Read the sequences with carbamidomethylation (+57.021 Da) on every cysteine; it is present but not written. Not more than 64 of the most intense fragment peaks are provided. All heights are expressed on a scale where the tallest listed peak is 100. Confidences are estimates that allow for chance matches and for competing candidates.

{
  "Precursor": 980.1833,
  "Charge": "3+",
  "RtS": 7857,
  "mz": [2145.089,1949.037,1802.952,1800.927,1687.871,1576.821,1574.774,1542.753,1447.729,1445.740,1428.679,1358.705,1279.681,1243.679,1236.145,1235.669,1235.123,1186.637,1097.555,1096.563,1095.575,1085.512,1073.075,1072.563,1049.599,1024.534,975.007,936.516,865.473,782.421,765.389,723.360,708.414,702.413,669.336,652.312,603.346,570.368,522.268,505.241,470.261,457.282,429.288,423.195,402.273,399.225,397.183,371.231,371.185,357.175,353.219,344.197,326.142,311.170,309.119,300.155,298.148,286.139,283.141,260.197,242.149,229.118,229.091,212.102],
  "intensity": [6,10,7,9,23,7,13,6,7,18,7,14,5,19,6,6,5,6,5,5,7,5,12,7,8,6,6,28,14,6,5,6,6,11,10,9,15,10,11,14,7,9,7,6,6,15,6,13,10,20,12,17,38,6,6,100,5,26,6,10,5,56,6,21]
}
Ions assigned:
ion	m/z
y_2	260.20
y_4	402.27
y_6	603.35
y_7	702.41
y_8	865.47
y_9	936.52
y_10	1049.60
y_12	1243.68
y_13	1358.71
y_14	1445.74
y_15	1574.77
y_16	1687.87
y_17	1800.93
y_20^2	1072.56
y_23^2	1235.12
b_2	229.12
b_3	300.16
b_4	399.23
b_5	470.26
a_4	371.23
int PN	212.10
int NN	229.09
int AVA	242.15
int APN	283.14
int DAV	286.14
int NPV	311.17
int PVF	344.20
int DAVA	357.18
int APNN	397.18
int PNNP	423.20
int PVFI	457.28
int PNNPV	522.27
int PVFIL	570.37
int PNNPVF	669.34
Best candidate: LDAVAPNNPVFILESN[+0.9840]GHIAYVNSAALK, very strong
Calculated mass: 2937.5236 Da; Share of listed intensity explained: 69%; Protein match: Metal-dependent amidohydrolase (TAT secreted) (Rmet_0005, Q1LSI5); Position in protein: 182-209; Order taken from the database: L1-D2, P6-N8, P9-F11, G17-H18, N23-S24, L27-K28

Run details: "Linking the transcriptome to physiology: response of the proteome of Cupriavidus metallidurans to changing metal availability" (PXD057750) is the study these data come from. This sample is of Cupriavidus metallidurans CH34 origin. Conditions of this sample: medium: Tris-buffered mineral salt medium with sodium gluconate. Protease: trypsin. Fragment spectra were generated by HCD and measured on Orbitrap Exploris 480.